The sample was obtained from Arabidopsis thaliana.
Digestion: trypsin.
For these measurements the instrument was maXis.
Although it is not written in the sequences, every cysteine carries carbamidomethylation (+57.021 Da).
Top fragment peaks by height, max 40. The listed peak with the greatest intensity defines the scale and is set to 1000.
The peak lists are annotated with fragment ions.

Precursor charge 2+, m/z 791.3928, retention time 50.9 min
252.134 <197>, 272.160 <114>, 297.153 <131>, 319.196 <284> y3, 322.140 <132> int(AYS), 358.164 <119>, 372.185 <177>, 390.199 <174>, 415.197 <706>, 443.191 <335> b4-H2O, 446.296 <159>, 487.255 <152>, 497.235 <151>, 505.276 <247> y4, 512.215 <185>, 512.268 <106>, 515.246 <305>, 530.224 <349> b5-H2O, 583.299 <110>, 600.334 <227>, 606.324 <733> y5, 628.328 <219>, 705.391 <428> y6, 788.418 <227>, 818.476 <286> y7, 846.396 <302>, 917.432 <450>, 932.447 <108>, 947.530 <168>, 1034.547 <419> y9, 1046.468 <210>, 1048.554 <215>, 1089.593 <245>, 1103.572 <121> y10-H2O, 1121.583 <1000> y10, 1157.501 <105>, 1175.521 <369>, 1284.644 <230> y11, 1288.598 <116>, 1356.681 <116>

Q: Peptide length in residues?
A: 14 amino acid residues.

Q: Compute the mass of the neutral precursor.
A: Neutral mass: 1580.771 Da; formula: (m/z − 1.00728) × 2.

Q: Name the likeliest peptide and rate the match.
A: EPAYSSELVTWATK - firm

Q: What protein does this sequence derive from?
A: Exocyst complex component EXO84B (EXO84B, Q9LTB0), residues 292 to 305 (not unique: other genes encoding it, 3).